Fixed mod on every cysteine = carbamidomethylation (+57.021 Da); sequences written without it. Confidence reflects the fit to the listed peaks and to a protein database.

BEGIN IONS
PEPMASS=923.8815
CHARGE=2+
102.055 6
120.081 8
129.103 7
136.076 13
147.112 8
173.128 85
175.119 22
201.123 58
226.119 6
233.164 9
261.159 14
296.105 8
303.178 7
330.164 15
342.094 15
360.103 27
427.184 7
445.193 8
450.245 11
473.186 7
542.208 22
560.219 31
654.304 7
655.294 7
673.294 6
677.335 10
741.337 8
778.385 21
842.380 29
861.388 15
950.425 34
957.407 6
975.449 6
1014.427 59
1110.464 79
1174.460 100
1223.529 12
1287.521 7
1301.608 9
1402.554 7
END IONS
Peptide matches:
1. SLEDDICGDTSGM(ox)FQR | 99%
Modifications: oxidation on M13; Molecular formula: C73H115N21O31S2; Calculated monoisotopic mass: 1845.7509 Da; Backbone bonds with an ion: 13 of 15; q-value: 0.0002; Precursor neutral mass: 1845.748 Da; Stretches of unproven order: S1-L2, G12-M13
Fragment ions:
ion	m/z
imm. E	102.06
imm. F	120.08
a2	173.13
y1	175.12
b2	201.12
y2	303.18
b3	330.16
internal EDD-H2O	342.09
internal EDD	360.10
b4-H2O	427.18
b4	445.19
y3	450.25
internal LEDD	473.19
b5-H2O	542.21
b5	560.22
y5	654.30
b6-H2O	655.29
b6	673.29
y6-CH4SO	677.34
y6	741.34
y7-CH4SO	778.39
y7	842.38
y9-CH4SO	950.43
y8	957.41
y9	1014.43
y10-CH4SO	1110.46
y10	1174.46
y12	1402.55

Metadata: This sample is of Danio rerio origin. Conditions of this sample: material: larval heads. Protease used: trypsin. Tandem mass spectra were obtained on Q Exactive. Processing: isotope clusters collapsed and converted to charge 1; other peaks left as measured.